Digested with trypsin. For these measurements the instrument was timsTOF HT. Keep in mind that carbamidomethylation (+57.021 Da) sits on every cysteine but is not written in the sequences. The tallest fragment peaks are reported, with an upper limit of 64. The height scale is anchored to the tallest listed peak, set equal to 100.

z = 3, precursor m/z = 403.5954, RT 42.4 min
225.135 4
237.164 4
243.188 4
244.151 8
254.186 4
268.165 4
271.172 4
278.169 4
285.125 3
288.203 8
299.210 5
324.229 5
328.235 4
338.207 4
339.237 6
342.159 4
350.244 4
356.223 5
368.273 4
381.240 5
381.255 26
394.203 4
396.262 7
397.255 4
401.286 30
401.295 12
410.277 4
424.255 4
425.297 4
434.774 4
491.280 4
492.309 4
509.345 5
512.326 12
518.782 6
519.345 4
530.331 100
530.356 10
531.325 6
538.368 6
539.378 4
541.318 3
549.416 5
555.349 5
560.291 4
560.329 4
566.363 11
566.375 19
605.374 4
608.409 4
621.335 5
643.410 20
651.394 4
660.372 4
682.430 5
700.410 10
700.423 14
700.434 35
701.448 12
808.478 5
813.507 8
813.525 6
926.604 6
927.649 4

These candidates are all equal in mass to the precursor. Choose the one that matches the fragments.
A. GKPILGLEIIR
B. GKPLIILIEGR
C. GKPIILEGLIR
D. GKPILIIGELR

(A)

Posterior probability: 99%
Ions assigned:
288.203: y2
401.286: y3
530.331: y4
643.410: y5
700.434: y6
813.525: y7
926.604: y8
512.326: y9++
396.262: b4
509.345: b5
566.363: b6
808.478: b8
271.172: y2-NH3
682.430: y6-H2O
492.309: b5-NH3
538.368: a6
324.229: internal-PIL
339.237: internal-KPI